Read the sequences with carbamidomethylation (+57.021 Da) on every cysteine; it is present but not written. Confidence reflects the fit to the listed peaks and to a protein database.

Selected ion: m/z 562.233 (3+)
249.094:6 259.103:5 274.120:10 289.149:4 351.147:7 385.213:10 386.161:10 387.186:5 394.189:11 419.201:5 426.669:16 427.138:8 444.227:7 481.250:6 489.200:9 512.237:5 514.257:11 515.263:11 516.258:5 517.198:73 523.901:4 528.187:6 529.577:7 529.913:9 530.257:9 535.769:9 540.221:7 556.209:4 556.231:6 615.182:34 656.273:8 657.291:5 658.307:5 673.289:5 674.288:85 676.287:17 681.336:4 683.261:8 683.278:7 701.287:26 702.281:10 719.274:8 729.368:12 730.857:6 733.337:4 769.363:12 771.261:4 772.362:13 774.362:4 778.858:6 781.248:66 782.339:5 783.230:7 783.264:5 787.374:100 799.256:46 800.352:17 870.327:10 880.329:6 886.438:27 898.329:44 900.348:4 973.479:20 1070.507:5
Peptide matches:
1. RCS[Phospho]MPSVICEHTK | 0.99
Bonds covered: 8 of 12
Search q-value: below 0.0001
Taxon: Homo sapiens
Peak labels:
249.094 6 unassigned
259.103 5 b(4)-H3PO4(2+)
274.120 10 internal-IC
289.149 4 a(2)
351.147 7 b(6)-H3PO4(2+)
385.213 10 y(3)
386.161 10 b(3)-H3PO4
387.186 5 unassigned
394.189 11 y(6)(2+)
419.201 5 unassigned
426.669 16 unassigned
427.138 8 internal-CEH
444.227 7 unassigned
481.250 6 unassigned
489.200 9 unassigned
512.237 5 unassigned
514.257 11 y(4)
515.263 11 unassigned
516.258 5 unassigned
517.198 73 b(4)-H3PO4
523.901 4 unassigned
528.187 6 internal-CEHT
529.577 7 precursor-H3PO4(3+)
529.913 9 precursor-H3PO4(3+) iso1
530.257 9 unassigned
535.769 9 y(9)(2+)
540.221 7 internal-ICEH
556.209 4 unassigned
556.231 6 precursor-H2O(3+)
615.182 34 b(4)
656.273 8 y(5)-H2O
657.291 5 unassigned
658.307 5 unassigned
673.289 5 unassigned
674.288 85 y(5)
676.287 17 unassigned
681.336 4 unassigned
683.261 8 unassigned
683.278 7 unassigned
701.287 26 b(6)-H3PO4
702.281 10 unassigned
719.274 8 b(11)(2+)
729.368 12 unassigned
730.857 6 unassigned
733.337 4 unassigned
769.363 12 y(6)-H2O
771.261 4 a(6)
772.362 13 unassigned
774.362 4 unassigned
778.858 6 unassigned
781.248 66 b(6)-H2O
782.339 5 unassigned
783.230 7 unassigned
783.264 5 unassigned
787.374 100 y(6)
799.256 46 b(6)
800.352 17 b(7)-H3PO4
870.327 10 a(7)
880.329 6 b(7)-H2O
886.438 27 y(7)
898.329 44 b(7)
900.348 4 unassigned
973.479 20 y(8)
1070.507 5 y(9)

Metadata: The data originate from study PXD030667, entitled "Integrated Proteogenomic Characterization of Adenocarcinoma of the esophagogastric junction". Species sampled: Homo sapiens. Tissue ground in liquid nitrogen, Triton X-100 lysis, TCA precipitation, trypsin digestion; IMAC phosphopeptide enrichment for phosphoproteome; nanoElute nanoLC on 25 cm C18 column, timsTOF Pro in PASEF mode. The protein sample was treated with trypsin for digestion.